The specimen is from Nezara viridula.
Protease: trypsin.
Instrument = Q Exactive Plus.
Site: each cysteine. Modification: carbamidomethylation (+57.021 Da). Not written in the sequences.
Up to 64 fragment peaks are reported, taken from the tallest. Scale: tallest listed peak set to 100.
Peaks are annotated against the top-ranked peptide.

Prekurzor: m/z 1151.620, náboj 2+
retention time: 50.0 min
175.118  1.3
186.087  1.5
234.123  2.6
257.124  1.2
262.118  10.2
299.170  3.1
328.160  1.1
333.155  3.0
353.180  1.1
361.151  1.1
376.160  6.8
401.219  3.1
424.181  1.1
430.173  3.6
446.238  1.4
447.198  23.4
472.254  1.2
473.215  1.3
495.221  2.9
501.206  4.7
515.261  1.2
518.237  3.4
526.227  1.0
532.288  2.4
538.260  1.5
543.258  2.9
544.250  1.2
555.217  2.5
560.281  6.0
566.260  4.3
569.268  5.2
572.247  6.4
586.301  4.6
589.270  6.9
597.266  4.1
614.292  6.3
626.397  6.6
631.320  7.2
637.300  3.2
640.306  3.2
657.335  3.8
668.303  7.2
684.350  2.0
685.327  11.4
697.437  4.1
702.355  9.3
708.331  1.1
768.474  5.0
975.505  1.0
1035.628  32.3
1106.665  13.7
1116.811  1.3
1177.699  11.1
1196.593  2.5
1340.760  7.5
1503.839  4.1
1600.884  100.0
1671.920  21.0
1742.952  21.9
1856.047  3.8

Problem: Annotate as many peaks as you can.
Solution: {"y1 +R": 175.118, "y6": 626.397, "y7 +A": 697.437, "y8 +A": 768.474, "y11 +PAV": 1035.628, "y12 +A": 1106.665, "y13 +A": 1177.699, "y14 +Y": 1340.760, "y15 +Y": 1503.839, "y16 +P": 1600.884, "y17 +A": 1671.920, "y18 +A": 1742.952, "y19 +I": 1856.047, "b2 +NF": 262.118, "b3 +N": 376.160, "b4 +A": 447.198, "b5 +I": 560.281, "b6 +A": 631.320, "b7 +A": 702.355, "b4-NH3": 430.173, "b5-NH3": 543.258, "b6-NH3": 614.292, "b7-H2O": 684.350, "b7-NH3": 685.327, "a2": 234.123, "a5": 532.288, "NA internal": 186.087, "NAI internal": 299.170, "FNA internal": 333.155, "FNAI internal": 446.238, "APYY internal": 495.221, "PYYAA internal": 566.260}

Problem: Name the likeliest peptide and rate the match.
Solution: NFNAIAAPYYAAPAVAAPVLAAR
ID confidence: almost certain

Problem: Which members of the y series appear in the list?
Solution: y1, y6, y7, y8, y11, y12, y13, y14, y15, y16, y17, y18 and y19.

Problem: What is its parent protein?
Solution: Neuropeptide (NEZAVI_LOCUS7445, A0A9P0MKU7), residues 56 to 78.

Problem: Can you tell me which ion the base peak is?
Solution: m/z: 1600.884 | Ion: y16 | Description: the last 16 residues (PYYAAPAVAAPVLAAR), charge 1+

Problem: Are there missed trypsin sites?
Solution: It has none.